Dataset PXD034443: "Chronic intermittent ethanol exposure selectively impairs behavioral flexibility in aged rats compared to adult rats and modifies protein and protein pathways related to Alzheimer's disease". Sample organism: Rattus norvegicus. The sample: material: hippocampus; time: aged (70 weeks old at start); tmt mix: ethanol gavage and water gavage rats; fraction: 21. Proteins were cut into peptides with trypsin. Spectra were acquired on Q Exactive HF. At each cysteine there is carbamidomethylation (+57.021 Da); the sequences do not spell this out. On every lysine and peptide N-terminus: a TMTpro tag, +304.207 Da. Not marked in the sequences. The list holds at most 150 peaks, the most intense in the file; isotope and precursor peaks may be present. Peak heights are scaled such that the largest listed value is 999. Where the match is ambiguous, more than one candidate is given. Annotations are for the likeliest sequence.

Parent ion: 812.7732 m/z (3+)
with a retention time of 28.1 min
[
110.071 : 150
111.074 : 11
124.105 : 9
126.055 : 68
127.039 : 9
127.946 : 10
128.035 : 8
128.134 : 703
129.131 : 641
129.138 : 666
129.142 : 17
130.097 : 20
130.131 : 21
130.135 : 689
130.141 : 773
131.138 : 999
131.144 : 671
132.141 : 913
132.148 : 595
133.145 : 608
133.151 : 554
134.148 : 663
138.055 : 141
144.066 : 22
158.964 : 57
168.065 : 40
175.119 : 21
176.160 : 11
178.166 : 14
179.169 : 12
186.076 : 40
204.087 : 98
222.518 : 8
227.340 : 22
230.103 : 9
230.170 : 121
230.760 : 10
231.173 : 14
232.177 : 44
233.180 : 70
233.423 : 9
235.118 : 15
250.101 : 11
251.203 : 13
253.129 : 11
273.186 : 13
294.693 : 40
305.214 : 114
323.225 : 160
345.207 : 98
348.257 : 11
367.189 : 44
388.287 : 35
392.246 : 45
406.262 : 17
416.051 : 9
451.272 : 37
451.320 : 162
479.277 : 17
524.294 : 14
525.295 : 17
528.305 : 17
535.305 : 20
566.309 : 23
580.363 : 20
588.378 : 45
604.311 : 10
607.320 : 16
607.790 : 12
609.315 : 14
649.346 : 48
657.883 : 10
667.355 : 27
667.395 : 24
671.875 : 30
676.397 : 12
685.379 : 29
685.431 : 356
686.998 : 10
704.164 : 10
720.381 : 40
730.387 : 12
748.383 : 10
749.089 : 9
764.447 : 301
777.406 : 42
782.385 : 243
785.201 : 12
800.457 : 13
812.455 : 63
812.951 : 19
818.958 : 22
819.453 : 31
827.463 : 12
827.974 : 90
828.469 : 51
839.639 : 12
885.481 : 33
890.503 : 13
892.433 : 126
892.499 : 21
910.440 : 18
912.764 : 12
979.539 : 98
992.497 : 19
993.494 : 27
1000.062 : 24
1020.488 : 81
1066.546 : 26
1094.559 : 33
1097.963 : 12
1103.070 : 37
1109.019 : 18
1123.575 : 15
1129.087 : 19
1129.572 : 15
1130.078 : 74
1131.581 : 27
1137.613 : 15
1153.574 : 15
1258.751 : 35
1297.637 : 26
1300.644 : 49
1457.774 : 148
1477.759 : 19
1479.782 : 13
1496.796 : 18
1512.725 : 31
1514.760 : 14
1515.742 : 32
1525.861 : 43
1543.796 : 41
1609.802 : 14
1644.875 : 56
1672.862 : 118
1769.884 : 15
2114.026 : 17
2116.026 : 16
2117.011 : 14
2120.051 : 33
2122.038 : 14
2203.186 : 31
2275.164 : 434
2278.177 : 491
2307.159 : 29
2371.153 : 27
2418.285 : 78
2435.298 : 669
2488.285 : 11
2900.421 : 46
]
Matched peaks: y1 +K (451.320); y2 +E (580.363); y3 +S (667.395); y4 +P (764.447); y5 +Q (892.499); y6 +S (979.539); y7 +D (1094.559); y9++ +QK (827.974); y10++ +D (885.481); b1 +S (392.246); b2 +S (479.277); b3 +S (566.309); b4 +T (667.355); b5 +D (782.385); b6 +Q (910.440); b7++ +K (671.875); b8 +D (1457.774); b10 +SQ (1672.862); b13++ +PSE (993.494); y9-H2O++ (818.958); y9-NH3++ (819.453); b4-H2O (649.346); b6-H2O (892.433); b8-H2O++ (720.381); a10 (1644.875); DQK internal (676.397); intact tag (305.214); reporter ion (128.134); reporter ion (129.131); reporter ion (129.138); reporter ion (129.142); reporter ion (130.131); reporter ion (130.135); reporter ion (130.141); reporter ion (131.138); reporter ion (131.144); reporter ion (132.141); reporter ion (132.148); reporter ion (133.145); reporter ion (133.151); reporter ion (134.148); y9++ isotope (828.469)
Putative IDs:
  SSSTDQKDSQPSEK | firm
Modifications: only the fixed ones
Molecular formula: C83[13C]21H173N21[15N]6O38
Bonds covered: 13 of 13
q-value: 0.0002
Protein match: Neurofilament heavy polypeptide (Nefh, P16884)
Observed mass: 2435.298 Da
Order taken from the database: none